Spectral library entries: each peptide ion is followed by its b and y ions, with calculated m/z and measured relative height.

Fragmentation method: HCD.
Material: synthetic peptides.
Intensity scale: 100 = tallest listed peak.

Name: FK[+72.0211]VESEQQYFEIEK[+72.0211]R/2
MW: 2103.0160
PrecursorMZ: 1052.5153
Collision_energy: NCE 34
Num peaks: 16
175.119 32 y1
348.192 100 b2
375.235 30 y2
447.260 29 b3
504.278 28 y3
576.303 7 b4
617.362 24 y4
746.404 19 y5
893.473 27 y6
1056.536 42 y7
1184.595 24 y8
1312.653 32 y9
1441.696 20 y10
1528.728 47 y11
1657.770 41 y12
1756.839 37 y13

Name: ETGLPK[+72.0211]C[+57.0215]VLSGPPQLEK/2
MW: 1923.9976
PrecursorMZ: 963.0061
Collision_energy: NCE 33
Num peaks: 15
147.113 17 y1
231.098 10 b2
276.155 12 y2
288.119 62 b3
389.239 14 y3
401.203 7 b4
517.298 4 y4
614.351 23 y5
698.372 5 b6
711.404 100 y6
768.425 84 y7
855.457 98 y8
968.541 84 y9
1067.609 42 y10
1311.661 2 b12

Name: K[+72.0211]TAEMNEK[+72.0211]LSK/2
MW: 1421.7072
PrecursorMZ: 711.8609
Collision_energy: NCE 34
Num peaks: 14
147.113 21 y1
234.145 24 y2
302.171 35 b2
347.229 17 y3
373.208 21 b3
502.251 8 b4
547.345 24 y4
676.388 8 y5
790.430 22 y6
921.471 40 y7
1050.514 41 y8
1076.493 5 b8
1121.551 100 y9
1222.598 51 y10

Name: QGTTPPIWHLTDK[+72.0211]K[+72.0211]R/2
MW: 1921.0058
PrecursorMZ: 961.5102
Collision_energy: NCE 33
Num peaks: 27
175.119 9 y1
186.087 4 b2
287.135 4 b3
375.235 2 y2
388.183 2 b4
485.235 1 b5
521.288 3 y7++
575.351 24 y3
614.328 5 y8++
670.870 1 y9++
690.378 5 y4
695.372 1 b7
719.396 14 y10++
767.922 100 y11++
774.396 1 b13++
791.426 16 y5
818.446 3 y12++
881.452 1 b8
904.510 25 y6
1018.510 1 b9
1041.569 41 y7
1227.648 37 y8
1340.732 7 y9
1437.785 31 y10
1534.838 41 y11
1635.885 2 y12
1736.933 1 y13

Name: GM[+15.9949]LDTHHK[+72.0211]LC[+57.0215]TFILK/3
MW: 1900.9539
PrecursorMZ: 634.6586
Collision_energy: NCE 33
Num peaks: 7
147.113 100 y1
187.144 14 y3++
205.064 43 b2
260.197 39 y2
318.148 7 b3
373.281 7 y3
621.397 6 y5

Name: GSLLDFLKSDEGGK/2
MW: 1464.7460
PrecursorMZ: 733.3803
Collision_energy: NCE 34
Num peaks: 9
145.061 4 b2
147.113 35 y1
204.134 6 y2
258.145 8 b3
261.156 32 y3
746.408 12 b7
833.436 38 y8
874.503 9 b8
980.505 100 y9

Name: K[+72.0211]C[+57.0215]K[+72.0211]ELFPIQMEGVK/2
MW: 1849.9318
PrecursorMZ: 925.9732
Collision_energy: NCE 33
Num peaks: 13
147.113 10 y1
246.181 1 y2
303.203 10 y3
432.245 9 y4
563.286 20 y5
691.344 15 y6
774.875 4 b11++
804.428 4 y7
901.481 100 y8
1048.550 54 y9
1161.634 28 y10
1290.676 20 y11
1490.792 19 y12

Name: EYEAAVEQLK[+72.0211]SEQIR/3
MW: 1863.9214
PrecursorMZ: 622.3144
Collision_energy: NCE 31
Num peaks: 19
175.119 30 y1
288.203 6 y2
293.113 5 b2
416.262 18 y3
416.730 4 y6++
422.156 8 b3
473.272 2 y7++
493.193 6 b4
545.304 8 y4
564.230 5 b5
601.822 6 y9++
632.336 100 y5
663.298 3 b6
792.341 2 b7
832.452 66 y6
920.400 2 b8
945.536 23 y7
1202.638 8 y9
1301.706 2 y10

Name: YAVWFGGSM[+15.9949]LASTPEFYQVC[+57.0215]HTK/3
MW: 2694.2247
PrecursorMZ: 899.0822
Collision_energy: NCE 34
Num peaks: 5
147.113 42 y1
235.108 100 b2
248.160 18 y2
334.176 41 b3
385.219 13 y3

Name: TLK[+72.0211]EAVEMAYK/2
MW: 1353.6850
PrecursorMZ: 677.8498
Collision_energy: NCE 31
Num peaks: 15
147.113 72 y1
215.139 83 b2
310.176 48 y2
321.152 1 y5++
381.213 29 y3
415.255 36 b3
512.254 43 y4
570.784 47 y9++
627.326 22 y10++
641.296 50 y5
740.365 62 y6
811.402 82 y7
940.444 100 y8
1140.561 78 y9
1253.645 3 y10

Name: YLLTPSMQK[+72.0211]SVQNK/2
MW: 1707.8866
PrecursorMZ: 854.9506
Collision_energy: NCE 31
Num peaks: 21
147.113 27 y1
261.156 13 y2
277.155 100 b2
389.214 5 y3
390.239 18 b3
488.283 4 y4
491.286 9 b4
561.285 2 y9++
575.315 21 y5
609.811 48 y10++
611.313 1 b10++
660.335 5 y11++
775.431 14 y6
806.412 5 b7
903.489 10 y7
1034.530 7 y8
1121.562 12 y9
1218.615 80 y10
1319.662 21 y11
1320.687 8 b11
1432.746 8 y12